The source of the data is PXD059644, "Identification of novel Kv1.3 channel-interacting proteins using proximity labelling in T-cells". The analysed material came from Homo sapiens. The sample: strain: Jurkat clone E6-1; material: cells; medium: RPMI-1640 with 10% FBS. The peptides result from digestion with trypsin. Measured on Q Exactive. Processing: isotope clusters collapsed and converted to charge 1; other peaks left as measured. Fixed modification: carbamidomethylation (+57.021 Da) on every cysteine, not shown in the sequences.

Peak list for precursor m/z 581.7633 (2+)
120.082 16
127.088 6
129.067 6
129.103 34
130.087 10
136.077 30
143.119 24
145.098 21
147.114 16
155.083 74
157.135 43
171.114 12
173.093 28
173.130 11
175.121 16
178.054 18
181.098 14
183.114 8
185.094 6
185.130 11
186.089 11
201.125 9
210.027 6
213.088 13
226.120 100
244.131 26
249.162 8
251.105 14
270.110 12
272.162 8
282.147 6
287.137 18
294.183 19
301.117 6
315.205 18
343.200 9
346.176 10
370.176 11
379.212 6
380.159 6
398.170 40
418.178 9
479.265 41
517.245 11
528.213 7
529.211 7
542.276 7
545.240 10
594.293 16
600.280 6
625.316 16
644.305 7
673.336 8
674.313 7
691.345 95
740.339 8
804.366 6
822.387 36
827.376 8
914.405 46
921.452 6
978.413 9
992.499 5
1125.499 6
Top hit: AISSDM[Oxidation]YFGR
Confidence in the match: 90%
Chemical formula: C50H75N13O17S; Theoretical neutral mass: 1161.5125 Da; Precursor mass error: -0.4 ppm; Source protein: ADP-ribosylation factor GTPase-activating protein 3 (ARFGAP3, Q9NP61); Organism: Homo sapiens
Annotation: 914.41 is y8-CH4SO, 157.14 is a2, 136.08 is imm(Y), 120.08 is imm(F), 175.12 is y1, 625.32 is y5-CH4SO, 185.13 is b2, 978.41 is y8, 827.38 is y7-CH4SO, 740.34 is y6-CH4SO, 272.16 is b3, 542.28 is y4, 379.21 is y3